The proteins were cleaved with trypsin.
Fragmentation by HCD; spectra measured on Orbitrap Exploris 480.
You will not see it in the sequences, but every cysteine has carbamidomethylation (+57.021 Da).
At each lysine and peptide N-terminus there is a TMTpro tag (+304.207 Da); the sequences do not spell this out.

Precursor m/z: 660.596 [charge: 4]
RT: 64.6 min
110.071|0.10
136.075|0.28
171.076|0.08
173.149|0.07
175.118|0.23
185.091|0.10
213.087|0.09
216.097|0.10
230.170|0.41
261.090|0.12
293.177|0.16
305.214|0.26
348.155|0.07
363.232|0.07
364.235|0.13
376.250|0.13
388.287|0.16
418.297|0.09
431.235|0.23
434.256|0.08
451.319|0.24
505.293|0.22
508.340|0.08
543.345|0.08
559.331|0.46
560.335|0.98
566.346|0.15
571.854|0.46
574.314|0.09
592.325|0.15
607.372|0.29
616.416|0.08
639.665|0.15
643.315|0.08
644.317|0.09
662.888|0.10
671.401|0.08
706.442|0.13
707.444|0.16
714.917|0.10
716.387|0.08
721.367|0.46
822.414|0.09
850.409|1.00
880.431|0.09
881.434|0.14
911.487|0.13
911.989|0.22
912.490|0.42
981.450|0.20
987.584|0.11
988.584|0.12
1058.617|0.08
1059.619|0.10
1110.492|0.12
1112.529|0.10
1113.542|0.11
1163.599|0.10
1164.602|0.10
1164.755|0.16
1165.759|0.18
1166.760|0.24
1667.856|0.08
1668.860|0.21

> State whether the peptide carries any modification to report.
No, none to report.

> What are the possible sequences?
- AESEEMETSQAGSKDK (0.99)

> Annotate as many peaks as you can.
216.097 = AGS internal, 305.214 = whole tag, 376.250 = b1, 451.319 = y1, 505.293 = b2, 543.345 = y4^2+, 566.346 = y2, 571.854 = y5^2+, 574.314 = b3-H2O, 592.325 = b3, 607.372 = y6^2+, 662.888 = y7-NH3^2+, 671.401 = y7^2+, 714.917 = y8^2+, 721.367 = b4, 822.414 = a5, 850.409 = b5, 981.450 = b6, 1110.492 = b7

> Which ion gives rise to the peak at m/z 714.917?
m/z: 714.917 | Ion: y8^2+ | Description: the last 8 residues (SQAGSKDK), charge 2+

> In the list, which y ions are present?
y1, y2, y4, y5, y6, y7 and y8.

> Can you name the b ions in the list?
b1, b2, b3, b4, b5, b6 and b7.